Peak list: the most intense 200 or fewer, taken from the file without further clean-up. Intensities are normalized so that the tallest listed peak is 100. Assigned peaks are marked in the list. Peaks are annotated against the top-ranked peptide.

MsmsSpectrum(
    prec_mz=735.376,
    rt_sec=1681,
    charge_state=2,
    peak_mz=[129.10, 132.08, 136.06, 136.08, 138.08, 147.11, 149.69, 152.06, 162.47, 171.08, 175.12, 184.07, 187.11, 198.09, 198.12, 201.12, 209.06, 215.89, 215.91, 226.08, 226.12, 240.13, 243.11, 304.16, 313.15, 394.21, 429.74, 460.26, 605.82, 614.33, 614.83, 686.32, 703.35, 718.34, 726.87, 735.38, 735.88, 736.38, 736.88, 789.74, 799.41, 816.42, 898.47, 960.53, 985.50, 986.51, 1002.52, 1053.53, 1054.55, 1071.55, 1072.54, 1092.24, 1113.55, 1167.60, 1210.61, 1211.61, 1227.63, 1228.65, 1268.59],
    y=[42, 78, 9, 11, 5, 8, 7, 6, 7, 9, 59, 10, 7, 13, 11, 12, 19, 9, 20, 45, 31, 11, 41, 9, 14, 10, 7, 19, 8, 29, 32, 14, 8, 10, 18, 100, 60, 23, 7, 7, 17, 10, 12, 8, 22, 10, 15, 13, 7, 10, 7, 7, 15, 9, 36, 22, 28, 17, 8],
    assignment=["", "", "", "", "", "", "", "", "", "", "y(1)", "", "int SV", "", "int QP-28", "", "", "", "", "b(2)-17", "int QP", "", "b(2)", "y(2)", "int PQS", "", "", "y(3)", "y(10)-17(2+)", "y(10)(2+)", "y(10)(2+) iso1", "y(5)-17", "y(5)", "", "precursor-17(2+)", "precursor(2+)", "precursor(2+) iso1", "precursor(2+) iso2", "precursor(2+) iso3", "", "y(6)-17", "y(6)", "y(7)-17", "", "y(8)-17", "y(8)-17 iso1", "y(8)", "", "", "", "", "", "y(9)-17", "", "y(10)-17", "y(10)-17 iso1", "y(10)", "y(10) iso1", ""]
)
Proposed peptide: NQPQSVLNERER, 99%
Chemical formula: C59H100N22O22 | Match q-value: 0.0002 | Neutral mass: 1468.737 Da

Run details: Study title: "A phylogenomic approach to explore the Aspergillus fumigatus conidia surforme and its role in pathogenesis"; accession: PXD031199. Recorded for this sample: material: conidial surface peptides (trypsin shaving); medium: potato dextrose agar. The protein sample was treated with trypsin for digestion. Measured on Q Exactive HF.